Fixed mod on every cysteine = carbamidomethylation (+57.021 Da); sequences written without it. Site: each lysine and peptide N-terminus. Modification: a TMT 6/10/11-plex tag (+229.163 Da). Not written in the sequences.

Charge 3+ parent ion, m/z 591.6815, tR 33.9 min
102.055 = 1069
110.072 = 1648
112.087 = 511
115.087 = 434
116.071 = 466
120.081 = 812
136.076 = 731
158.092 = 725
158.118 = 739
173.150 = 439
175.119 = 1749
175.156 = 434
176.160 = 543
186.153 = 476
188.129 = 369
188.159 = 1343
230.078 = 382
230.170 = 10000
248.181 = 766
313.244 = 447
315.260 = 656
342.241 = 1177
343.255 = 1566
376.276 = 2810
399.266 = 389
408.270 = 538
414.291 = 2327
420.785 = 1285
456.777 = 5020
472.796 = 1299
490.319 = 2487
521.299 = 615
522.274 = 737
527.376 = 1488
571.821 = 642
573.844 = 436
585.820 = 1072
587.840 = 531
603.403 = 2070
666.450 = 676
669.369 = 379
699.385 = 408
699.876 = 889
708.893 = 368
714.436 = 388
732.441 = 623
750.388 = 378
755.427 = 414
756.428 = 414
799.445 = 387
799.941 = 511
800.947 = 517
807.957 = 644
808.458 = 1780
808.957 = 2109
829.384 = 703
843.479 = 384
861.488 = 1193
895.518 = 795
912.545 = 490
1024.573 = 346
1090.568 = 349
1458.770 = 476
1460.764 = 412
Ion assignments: 102.055 imm. E, 112.087 imm. R-NH3, 230.078 internal ND, 230.170 whole tag, 315.260 a1, 342.241 b4²⁺, 343.255 b1, 376.276 y1, 399.266 b5²⁺, 414.291 b2, 456.777 b6²⁺, 490.319 y2, 521.299 b7²⁺, 527.376 b3, 585.820 b8²⁺, 603.403 y3, 666.450 b4-NH3, 699.385 b10²⁺, 714.436 y4-H2O, 732.441 y4, 843.479 y5-H2O, 861.488 y5, 895.518 b6-NH3, 912.545 b6, 1024.573 b7-NH3, 1090.568 y7
Putative peptide: LAIRNDEELNK, 0.99
Mods: only the fixed ones
Monoisotopic mass: 1772.0198 Da
Share of listed intensity explained: 58%
Bond coverage: 10 of 10
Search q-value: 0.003
Measured neutral mass: 1772.023 Da
Residues whose order the peaks leave open: none

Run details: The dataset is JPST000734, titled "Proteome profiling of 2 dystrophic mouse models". Species sampled: Mus musculus. Proteins were proteolysed with trypsin. MS2 spectra: HCD, acquired on Q Exactive.